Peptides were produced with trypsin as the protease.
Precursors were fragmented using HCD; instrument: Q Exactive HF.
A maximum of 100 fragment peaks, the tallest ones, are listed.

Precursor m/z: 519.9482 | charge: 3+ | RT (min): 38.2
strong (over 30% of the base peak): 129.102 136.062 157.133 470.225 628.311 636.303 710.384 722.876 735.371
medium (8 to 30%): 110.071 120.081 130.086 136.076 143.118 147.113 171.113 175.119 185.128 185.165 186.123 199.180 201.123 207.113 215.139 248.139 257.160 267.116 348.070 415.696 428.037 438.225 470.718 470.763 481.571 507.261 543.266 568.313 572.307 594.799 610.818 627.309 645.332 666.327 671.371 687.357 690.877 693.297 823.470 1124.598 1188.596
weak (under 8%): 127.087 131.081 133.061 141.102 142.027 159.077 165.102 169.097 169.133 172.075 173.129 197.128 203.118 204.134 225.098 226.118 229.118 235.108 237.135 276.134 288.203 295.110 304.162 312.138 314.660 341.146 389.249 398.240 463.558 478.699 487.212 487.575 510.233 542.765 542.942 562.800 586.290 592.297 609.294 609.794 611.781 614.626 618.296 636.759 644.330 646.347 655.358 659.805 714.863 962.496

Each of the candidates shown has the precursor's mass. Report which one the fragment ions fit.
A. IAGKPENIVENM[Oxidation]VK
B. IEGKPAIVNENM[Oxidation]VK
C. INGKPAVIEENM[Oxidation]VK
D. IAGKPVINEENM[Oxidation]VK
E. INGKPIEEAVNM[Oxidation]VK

IAGKPENIVENM[Oxidation]VK, choice A. Matched b and y ions per candidate: 12 for A, 5 for B, 4 for C, 8 for D and 3 for E.

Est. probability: 0.99
Peak labels: {"y1-H2O": 129.102, "y1-NH3": 130.086, "y1": 147.113, "a2": 157.133, "b2": 185.128, "internal AGK": 257.160, "internal PEN": 341.146, "y4": 507.261, "y10-CH4SO++": 562.800, "y5-CH4SO": 572.307, "y10-NH3++": 586.290, "y10++": 594.799, "y5-H2O": 618.296, "y5": 636.303, "y12-CH4SO++": 655.358, "y6-CH4SO": 671.371, "y12++": 687.357, "y13-CH4SO++": 690.877, "b7": 710.384, "y13++": 722.876, "y6": 735.371, "b8": 823.470, "y8": 962.496, "y10-CH4SO": 1124.598, "y10": 1188.596}